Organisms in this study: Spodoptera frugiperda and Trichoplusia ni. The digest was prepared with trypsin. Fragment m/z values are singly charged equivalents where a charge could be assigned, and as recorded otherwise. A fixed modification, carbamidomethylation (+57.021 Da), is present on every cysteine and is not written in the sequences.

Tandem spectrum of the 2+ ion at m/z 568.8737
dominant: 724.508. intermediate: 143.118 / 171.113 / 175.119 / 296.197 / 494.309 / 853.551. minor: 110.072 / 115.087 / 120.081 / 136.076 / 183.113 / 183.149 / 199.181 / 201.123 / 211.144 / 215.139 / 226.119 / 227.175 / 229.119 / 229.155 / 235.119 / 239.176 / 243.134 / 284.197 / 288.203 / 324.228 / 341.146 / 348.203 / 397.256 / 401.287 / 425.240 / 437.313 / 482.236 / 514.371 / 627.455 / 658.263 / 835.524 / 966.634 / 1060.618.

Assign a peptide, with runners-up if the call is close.
GIIEPLIILR 0.99

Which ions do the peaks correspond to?
724.51: y6
143.12: a2
853.55: y7
171.11: b2
175.12: y1
966.63: y8
243.13: int. IE
514.37: y4
215.14: int. IE-CO
211.14: int. PL
284.20: b3
401.29: y3
183.15: int. PL-CO
324.23: int. PLI
199.18: int. II-CO
627.46: y5
227.18: int. II
288.20: y2
437.31: int. PLII

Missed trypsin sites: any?
No missed sites.

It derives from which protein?
Protein TANC2 isoform X1 (LOC118276042, A0A9R0ECI0, Spodoptera frugiperda), residues 655 to 664; it is shared, with other genes numbering 1.

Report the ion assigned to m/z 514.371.
The peak at m/z 514.371 is assigned to y4, which represents the last 4 residues (IILR), charge 1+.

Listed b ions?
b2 and b3.